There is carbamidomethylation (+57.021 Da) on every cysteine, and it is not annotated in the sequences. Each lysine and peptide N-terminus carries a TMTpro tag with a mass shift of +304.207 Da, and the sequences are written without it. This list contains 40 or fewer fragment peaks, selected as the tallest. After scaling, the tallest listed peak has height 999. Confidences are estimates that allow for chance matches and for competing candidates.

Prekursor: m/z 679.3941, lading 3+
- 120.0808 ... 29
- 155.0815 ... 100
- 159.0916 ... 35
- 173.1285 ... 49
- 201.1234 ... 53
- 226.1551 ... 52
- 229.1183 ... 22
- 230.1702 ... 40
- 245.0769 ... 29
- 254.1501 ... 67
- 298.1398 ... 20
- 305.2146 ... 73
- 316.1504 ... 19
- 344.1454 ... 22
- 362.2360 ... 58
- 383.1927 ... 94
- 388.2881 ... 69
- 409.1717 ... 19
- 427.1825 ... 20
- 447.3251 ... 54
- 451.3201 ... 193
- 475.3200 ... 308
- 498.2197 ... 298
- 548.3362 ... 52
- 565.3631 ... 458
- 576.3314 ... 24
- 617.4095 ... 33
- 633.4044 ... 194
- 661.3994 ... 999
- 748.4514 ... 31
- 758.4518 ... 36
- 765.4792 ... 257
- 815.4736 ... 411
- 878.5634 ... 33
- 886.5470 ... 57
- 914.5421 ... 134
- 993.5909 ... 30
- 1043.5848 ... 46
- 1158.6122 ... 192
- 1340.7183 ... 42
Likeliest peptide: GLWPGVEDLSLNK (prob. 99%)
Mods: only the fixed ones; Molecular formula: C81[13C]14H152N18[15N]4O26; Mass error: +0.3 ppm; Matched intensity: 94%; Taxon: Rattus norvegicus; Measured neutral mass: 2035.160 Da; Order not shown by the fragments: S10-L11
Matched peaks:
mz,ion
155.0815,internal PG
159.0916,Imm-W
173.1285,internal LS-CO
201.1234,internal LS
229.1183,internal VE
245.0769,internal ED
254.1501,internal PGV
298.1398,internal DLS-H2O
305.2146,tag ion
316.1504,internal DLS
344.1454,internal VED
362.2360,b1+
383.1927,internal PGVE
447.3251,a2+
451.3201,y1+
475.3200,b2+
498.2197,internal PGVED
548.3362,y2-NH3+
565.3631,y2+
633.4044,a3+
661.3994,b3+
748.4514,y4-NH3+
758.4518,b4+
765.4792,y4+
815.4736,b5+
878.5634,y5+
886.5470,a6+
914.5421,b6+
993.5909,y6+
1043.5848,b7+
1158.6122,b8+
1340.7183,b10-H2O+

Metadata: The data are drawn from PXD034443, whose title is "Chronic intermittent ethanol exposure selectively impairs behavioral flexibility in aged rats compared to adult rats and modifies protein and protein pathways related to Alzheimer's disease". Sample species: Rattus norvegicus. Recorded for this sample: material: hippocampus; time: young adult (8 weeks old at start); tmt mix: ethanol gavage and water gavage rats; fraction: 10. The sample was digested using trypsin. Data were collected on Q Exactive HF.